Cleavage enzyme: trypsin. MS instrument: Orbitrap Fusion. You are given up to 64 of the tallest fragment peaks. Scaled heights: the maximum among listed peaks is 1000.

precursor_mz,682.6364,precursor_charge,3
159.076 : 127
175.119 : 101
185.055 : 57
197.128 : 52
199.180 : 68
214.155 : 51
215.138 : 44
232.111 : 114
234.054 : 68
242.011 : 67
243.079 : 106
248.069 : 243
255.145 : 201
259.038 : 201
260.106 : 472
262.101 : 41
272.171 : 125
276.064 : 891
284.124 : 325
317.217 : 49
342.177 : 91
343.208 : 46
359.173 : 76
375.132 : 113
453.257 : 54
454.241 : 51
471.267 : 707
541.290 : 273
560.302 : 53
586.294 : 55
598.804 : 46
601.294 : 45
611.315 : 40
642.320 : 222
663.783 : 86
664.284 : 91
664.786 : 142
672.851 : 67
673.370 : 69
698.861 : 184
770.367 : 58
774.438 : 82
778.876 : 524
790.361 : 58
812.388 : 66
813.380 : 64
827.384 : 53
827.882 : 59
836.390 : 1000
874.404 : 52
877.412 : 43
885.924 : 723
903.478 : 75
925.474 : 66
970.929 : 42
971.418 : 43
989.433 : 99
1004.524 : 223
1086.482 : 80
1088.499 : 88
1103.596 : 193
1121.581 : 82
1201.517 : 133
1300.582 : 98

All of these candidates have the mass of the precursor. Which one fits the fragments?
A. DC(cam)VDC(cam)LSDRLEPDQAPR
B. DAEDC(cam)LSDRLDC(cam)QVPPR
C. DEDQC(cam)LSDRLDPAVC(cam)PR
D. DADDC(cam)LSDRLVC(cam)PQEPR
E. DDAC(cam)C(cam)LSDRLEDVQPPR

DC(cam)VDC(cam)LSDRLEPDQAPR, labeled A. The counts of b and y ions that match are 17 for A, 2 for B, 2 for C, 2 for D and 2 for E.

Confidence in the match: confident, 99%
Peak annotations:
175.119  y1
248.069  a2
255.145  y2-NH3
272.171  y2
276.064  b2
342.177  y6++
343.208  y3
375.132  b3
453.257  y4-H2O
454.241  y4-NH3
471.267  y4
541.290  y9++
586.294  y5
598.804  y10++
642.320  y11++
698.861  y12++
770.367  y13-NH3++
778.876  y13++
812.388  y7
827.384  y14-H2O++
827.882  y14-NH3++
836.390  y14++
877.412  y15-NH3++
885.924  y15++
925.474  y8
Looks chimeric with: MQVTETLNEGLK [z=2] - b2 260.106, y3 317.217, b3 359.173, y5 560.302, y7 774.438, y8 903.478, y9 1004.524, y10 1103.596